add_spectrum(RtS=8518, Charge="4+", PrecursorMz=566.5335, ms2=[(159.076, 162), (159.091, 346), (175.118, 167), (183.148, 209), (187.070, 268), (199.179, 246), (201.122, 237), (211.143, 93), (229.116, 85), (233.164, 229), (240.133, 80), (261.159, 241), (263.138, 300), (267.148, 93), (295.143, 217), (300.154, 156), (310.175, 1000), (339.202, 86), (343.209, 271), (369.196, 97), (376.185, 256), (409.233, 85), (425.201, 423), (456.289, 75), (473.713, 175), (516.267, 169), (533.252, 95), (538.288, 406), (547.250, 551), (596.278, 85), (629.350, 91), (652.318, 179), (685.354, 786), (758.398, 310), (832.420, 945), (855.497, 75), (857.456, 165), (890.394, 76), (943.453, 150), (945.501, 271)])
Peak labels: immonium W (159.09) | PL-CO internal (183.15) | ID-CO internal (201.12) | PL internal (211.14) | ID internal (229.12) | FI-CO internal (233.16) | FI internal (261.16) | FF-CO internal (267.15) | FF internal (295.14) | y2+ (310.18) | PLQ internal (339.20) | FID internal (376.19) | y3+ (425.20) | b8++ (473.71) | y4+ (538.29) | b9++ (547.25) | b11++ (652.32) | y5+ (685.35) | y6+ (832.42) | y7-NH3+ (943.45)
Peptide candidates:
1. WKDGGHHQFPLQFFIDYK [0.90]
Chemical formula: C110H147N27O26
Theoretical neutral mass: 2262.1011 Da
Precursor mass error: +1.7 ppm
Matched intensity: 67%
Bond coverage: 8 of 17
From protein: Probable oxidoreductase AIM17 (AIM17, P23180)
Species: Saccharomyces cerevisiae
Observed mass: 2262.105 Da
Order not shown by the fragments: W1-Q8, P10-L11, Y17-K18

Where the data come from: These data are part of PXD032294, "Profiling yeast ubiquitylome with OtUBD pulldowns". Species of origin: Saccharomyces cerevisiae. The study tests an affinity resin built from a high-affinity ubiquitin-binding domain (OtUBD) for enriching ubiquitylated proteins from budding yeast lysates. One experiment compares OtUBD resin with a control resin under native and denaturing lysis. A second compares OtUBD-enriched ubiquitylomes of wild-type yeast with E3 ligase deletion strains (bre1Δ, pib1Δ) by label-free quantitation. Conditions of this sample: material: whole cell lysate, affinity pulldown eluate; medium: YPD; time: mid-exponential phase. Digestion was done with trypsin. Which instrument? Q Exactive.